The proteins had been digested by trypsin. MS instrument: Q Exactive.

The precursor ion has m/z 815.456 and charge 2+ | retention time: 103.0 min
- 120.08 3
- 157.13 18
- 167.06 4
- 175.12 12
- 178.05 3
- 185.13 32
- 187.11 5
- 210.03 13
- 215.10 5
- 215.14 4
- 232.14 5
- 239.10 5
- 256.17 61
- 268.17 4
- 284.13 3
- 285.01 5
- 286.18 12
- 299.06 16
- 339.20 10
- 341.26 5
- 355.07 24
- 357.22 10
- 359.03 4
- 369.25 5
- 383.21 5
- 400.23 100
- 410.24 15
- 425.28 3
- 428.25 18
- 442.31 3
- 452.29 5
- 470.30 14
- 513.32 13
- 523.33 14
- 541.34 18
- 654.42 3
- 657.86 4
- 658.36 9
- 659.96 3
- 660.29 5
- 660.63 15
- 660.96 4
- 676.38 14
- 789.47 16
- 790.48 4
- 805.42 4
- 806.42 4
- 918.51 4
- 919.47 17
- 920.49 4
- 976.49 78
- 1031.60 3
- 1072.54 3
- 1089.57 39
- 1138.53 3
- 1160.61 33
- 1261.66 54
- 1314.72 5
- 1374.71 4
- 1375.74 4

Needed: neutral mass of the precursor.
Subtract 1.00728 from the m/z and multiply the result by 2: 1628.897 Da.

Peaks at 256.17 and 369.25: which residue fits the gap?
Peak-to-peak difference 113.08; matches leucine or isoleucine (L/I), residue mass 113.08.

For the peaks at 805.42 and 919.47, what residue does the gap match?
The two peaks differ by 114.05; this matches asparagine (N), residue mass 114.04.

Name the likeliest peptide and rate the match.
1) ALAITALGNEYIPAGR (99%)

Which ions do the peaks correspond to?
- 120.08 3 n/a
- 157.13 18 a2
- 167.06 4 n/a
- 175.12 12 y1
- 178.05 3 n/a
- 185.13 32 b2
- 187.11 5 n/a
- 210.03 13 n/a
- 215.10 5 n/a
- 215.14 4 int(IT)
- 232.14 5 y2
- 239.10 5 n/a
- 256.17 61 b3
- 268.17 4 int(AIT-H2O)
- 284.13 3 n/a
- 285.01 5 n/a
- 286.18 12 int(AIT)
- 299.06 16 n/a
- 339.20 10 int(IPAG)
- 341.26 5 a4
- 355.07 24 n/a
- 357.22 10 int(AITA)
- 359.03 4 n/a
- 369.25 5 b4
- 383.21 5 y4-NH3
- 400.23 100 y4
- 410.24 15 n/a
- 425.28 3 n/a
- 428.25 18 n/a
- 442.31 3 a5
- 452.29 5 b5-H2O
- 470.30 14 b5
- 513.32 13 n/a
- 523.33 14 b6-H2O
- 541.34 18 b6
- 654.42 3 b7
- 657.86 4 n/a
- 658.36 9 n/a
- 659.96 3 n/a
- 660.29 5 n/a
- 660.63 15 n/a
- 660.96 4 n/a
- 676.38 14 y6
- 789.47 16 n/a
- 790.48 4 n/a
- 805.42 4 y7
- 806.42 4 n/a
- 918.51 4 n/a
- 919.47 17 y8
- 920.49 4 n/a
- 976.49 78 y9
- 1031.60 3 n/a
- 1072.54 3 y10-NH3
- 1089.57 39 y10
- 1138.53 3 n/a
- 1160.61 33 y11
- 1261.66 54 y12
- 1314.72 5 n/a
- 1374.71 4 n/a
- 1375.74 4 n/a

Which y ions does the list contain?
y1, y2, y4, y6, y7, y8, y9, y10, y11 and y12.